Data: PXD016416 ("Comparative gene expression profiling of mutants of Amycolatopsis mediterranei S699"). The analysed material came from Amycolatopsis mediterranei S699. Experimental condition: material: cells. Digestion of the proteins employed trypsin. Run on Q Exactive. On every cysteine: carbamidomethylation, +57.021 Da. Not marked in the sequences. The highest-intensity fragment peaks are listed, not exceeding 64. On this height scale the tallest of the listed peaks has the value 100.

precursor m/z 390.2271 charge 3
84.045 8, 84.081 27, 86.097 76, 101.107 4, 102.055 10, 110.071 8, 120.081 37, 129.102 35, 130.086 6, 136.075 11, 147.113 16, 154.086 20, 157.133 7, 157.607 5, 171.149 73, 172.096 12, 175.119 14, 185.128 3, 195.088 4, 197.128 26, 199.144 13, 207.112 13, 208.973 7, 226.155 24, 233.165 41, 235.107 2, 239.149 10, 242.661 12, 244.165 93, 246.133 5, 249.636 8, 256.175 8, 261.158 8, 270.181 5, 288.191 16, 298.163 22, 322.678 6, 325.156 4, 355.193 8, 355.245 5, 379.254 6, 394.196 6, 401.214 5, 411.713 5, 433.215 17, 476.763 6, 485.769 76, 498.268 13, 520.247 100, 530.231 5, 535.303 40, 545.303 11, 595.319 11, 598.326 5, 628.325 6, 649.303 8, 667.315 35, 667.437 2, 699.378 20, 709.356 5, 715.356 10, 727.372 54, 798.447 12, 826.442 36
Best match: VVVRPSGTEPK
Posterior probability: 99%
Next best: none found
Elemental formula: C51H89N15O16
Calculated mass: 1167.6612 Da
Precursor mass error: -1.5 ppm
Bond coverage: 5 of 10
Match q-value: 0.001
Source protein: Phosphomannomutase (RAM_04620, A0A9R0U6B0)
Interpreted peaks:
244.165 y2
485.769 y9++
171.149 a2
535.303 y10++
129.102 y1-H2O
84.081 K-NH3 immonium
226.155 y2-H2O
147.113 y1
199.144 b2
715.356 y7
102.055 E immonium
84.045 E-H2O immonium
355.193 y3-H2O
130.086 y1-NH3
476.763 y9-H2O++
355.245 int VVR
101.107 K immonium